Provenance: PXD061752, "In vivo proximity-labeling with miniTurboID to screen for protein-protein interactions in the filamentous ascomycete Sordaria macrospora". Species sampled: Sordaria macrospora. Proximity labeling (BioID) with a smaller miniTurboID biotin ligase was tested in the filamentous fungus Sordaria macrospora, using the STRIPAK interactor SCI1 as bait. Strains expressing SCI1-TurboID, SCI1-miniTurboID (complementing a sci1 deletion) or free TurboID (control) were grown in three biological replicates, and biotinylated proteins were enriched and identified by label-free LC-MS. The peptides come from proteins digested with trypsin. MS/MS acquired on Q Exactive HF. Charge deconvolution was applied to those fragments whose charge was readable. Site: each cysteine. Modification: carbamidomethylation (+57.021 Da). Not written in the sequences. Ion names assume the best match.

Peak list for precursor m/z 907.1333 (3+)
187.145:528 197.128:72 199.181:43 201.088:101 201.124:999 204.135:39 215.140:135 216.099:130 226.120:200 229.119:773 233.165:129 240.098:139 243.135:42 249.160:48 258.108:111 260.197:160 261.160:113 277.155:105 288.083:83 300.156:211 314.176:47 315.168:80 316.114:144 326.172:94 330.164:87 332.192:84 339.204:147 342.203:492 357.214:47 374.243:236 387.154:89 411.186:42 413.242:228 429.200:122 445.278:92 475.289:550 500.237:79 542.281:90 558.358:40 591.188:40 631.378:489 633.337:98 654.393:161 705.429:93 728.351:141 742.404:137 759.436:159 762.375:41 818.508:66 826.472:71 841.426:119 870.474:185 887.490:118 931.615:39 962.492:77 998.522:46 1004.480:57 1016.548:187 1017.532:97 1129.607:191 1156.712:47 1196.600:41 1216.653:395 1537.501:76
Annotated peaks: y2 at 260.197, y3 at 374.243, y4 at 475.289, y6 at 631.378, y7 at 759.436, y8 at 887.490, y9 at 1016.548, y10 at 1129.607, y11 at 1216.653, b2 at 229.119, b3 at 342.203, b4 at 413.242, b5 at 542.281, b7 at 728.351, b8 at 841.426, b9 at 1004.480, y3-NH3 at 357.214, y7-NH3 at 742.404, y8-NH3 at 870.474, y9-H2O at 998.522, a2 at 201.124, internal AE at 201.088, internal EL-CO at 215.140, internal TN at 216.099, internal EQ-H2O at 240.098, internal EL at 243.135, internal LY-CO at 249.160, internal EQ at 258.108, internal LY at 277.155, internal DDG at 288.083, internal GEL at 300.156, internal VTN at 315.168, internal EGE at 316.114, internal SLE at 330.164, internal AEGE at 387.154, internal EGEL at 429.200
Match: DLIAEGELYLDDGVSLEQQGVTNIK
How sure: probable, 90%
Mods: none
Calculated mass: 2718.3600 Da
Bond coverage: 16 of 24
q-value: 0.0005
Protein's organism: Sordaria macrospora
Neutral mass: 2718.378 Da
Stretches of unproven order: D1-L2, G6-E7, L10-V14, G20-V21, I24-K25